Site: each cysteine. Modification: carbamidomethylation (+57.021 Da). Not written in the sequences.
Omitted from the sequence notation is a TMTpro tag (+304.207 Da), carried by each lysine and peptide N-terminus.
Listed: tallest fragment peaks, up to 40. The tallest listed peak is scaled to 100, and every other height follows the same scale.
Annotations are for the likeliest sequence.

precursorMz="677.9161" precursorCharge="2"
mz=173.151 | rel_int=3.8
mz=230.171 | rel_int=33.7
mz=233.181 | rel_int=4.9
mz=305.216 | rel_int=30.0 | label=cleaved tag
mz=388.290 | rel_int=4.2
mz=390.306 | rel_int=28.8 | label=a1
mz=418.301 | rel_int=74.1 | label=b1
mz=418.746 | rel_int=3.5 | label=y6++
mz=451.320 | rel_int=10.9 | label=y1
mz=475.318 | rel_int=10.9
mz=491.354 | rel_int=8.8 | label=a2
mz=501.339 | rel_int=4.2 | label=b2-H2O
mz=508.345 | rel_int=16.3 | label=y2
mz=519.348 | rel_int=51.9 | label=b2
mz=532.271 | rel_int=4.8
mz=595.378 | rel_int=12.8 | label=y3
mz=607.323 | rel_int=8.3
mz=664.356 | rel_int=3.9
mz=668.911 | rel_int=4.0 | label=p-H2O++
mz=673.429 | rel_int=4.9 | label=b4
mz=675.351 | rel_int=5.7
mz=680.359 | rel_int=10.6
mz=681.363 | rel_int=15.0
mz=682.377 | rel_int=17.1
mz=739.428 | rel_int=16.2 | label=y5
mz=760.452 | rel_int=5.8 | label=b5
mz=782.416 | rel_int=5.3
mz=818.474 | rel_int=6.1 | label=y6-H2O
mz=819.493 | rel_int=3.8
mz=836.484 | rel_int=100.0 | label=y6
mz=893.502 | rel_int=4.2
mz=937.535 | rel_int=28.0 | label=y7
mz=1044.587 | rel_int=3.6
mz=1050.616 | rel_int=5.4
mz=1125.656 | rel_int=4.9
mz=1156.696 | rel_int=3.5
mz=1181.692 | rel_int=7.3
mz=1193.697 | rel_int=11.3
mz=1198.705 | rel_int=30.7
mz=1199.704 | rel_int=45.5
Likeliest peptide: LTPGSSGK
Estimated confidence: very high
Mods: only the fixed ones
Molecular formula: C47[13C]14H105N11[15N]4O18
Bonds covered: 7 of 7
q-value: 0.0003
Taxon: Mus musculus
Residues the ladder does not order: none

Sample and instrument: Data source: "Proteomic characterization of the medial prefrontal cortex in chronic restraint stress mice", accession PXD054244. The sample was prepared from Mus musculus. Conditions of this sample: material: medial prefrontal cortex. The peptides result from digestion with trypsin. Spectra from Orbitrap Fusion Lumos.